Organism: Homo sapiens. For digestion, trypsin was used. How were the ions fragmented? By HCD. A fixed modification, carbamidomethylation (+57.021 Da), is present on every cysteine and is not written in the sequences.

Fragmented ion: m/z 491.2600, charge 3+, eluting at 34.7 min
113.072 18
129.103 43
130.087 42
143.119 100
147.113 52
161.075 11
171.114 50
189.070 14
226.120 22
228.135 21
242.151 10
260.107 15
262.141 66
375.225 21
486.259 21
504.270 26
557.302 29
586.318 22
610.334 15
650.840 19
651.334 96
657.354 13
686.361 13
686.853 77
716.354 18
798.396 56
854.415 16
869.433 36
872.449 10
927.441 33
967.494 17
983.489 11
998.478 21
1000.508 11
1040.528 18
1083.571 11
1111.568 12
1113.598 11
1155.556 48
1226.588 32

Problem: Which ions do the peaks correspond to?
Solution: y1-H2O 129.103, y1-NH3 130.087, a2 143.119, y1 147.113, int. GM-CO 161.075, b2 171.114, int. GM 189.070, b3 228.135, int. LQ 242.151, int. AGM 260.107, y2 262.141, y3 375.225, y4-H2O 486.259, y4 504.270, y9^2 557.302, y11^2 651.334, y12^2 686.853, y6 716.354, y7 872.449, y8-NH3 983.489, y8 1000.508, y9 1113.598

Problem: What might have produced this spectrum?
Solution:
- VAGMLQRPDQ(deam)LDK (almost certain)

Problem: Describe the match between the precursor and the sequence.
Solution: Calc. m/z 491.2573, error +5.5 ppm.

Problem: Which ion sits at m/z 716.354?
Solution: m/z 716.354: y6, the last 6 residues (PDQLDK), charge 1+.

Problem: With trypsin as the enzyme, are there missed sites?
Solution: No missed cleavages.

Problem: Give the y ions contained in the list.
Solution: y1, y2, y3, y4, y6, y7, y8, y9, y11 and y12.